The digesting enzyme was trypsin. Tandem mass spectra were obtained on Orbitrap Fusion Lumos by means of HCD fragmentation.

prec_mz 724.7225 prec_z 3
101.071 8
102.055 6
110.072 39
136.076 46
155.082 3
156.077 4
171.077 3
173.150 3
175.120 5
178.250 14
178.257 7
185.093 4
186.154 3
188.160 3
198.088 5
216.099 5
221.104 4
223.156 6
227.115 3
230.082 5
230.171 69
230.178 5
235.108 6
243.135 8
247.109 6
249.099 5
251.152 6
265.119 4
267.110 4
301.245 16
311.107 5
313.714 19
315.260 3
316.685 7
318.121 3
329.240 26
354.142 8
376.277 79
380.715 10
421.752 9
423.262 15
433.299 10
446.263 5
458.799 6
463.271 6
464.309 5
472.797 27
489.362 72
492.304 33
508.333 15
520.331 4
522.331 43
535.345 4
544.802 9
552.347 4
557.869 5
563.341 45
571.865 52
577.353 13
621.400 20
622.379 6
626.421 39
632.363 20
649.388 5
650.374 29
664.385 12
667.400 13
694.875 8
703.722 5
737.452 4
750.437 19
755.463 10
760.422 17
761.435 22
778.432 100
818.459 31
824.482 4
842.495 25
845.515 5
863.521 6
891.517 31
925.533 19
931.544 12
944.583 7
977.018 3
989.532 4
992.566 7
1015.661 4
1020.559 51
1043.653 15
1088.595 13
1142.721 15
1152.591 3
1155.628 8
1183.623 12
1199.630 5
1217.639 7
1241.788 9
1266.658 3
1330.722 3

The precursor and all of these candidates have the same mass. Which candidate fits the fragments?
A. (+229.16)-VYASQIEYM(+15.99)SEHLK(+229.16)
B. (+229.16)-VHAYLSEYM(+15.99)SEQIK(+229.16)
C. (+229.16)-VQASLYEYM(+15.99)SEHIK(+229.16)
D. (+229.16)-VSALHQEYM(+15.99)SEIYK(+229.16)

Choice A ((+229.16)-VYASQIEYM(+15.99)SEHLK(+229.16)). b and y ion matches: 17 for A, 3 for B, 13 for C and 3 for D.

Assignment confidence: 0.99
Ions assigned: 376.277: y(1), 489.362: y(2), 626.421: y(3), 313.714: y(3)(2+), 755.463: y(4), 842.495: y(5), 421.752: y(5)(2+), 989.532: y(6), 1152.591: y(7), 329.240: b(1), 492.304: b(2), 563.341: b(3), 650.374: b(4), 778.432: b(5), 891.517: b(6), 1020.559: b(7), 1183.623: b(8), 737.452: y(4)-18, 824.482: y(5)-18, 925.533: y(6)-64, 1088.595: y(7)-64, 1217.639: y(8)-64, 1330.722: y(9)-64, 632.363: b(4)-18, 760.422: b(5)-18, 1266.658: b(9)-64, 301.245: a(1), 464.309: a(2), 535.345: a(3), 622.379: a(4), 750.437: a(5), 863.521: a(6), 992.566: a(7), 1155.628: a(8), 198.088: internal SQ-18, 216.099: internal SQ, 223.156: internal HL-28, 235.108: internal YA, 243.135: internal IE, 249.099: internal EH-18, 251.152: internal HL, 267.110: internal EH, 311.107: internal YM(+15.99), 354.142: internal SEH, 101.071: imm. Q, 102.055: imm. E, 110.072: imm. H, 136.076: imm. Y, 230.171: intact tag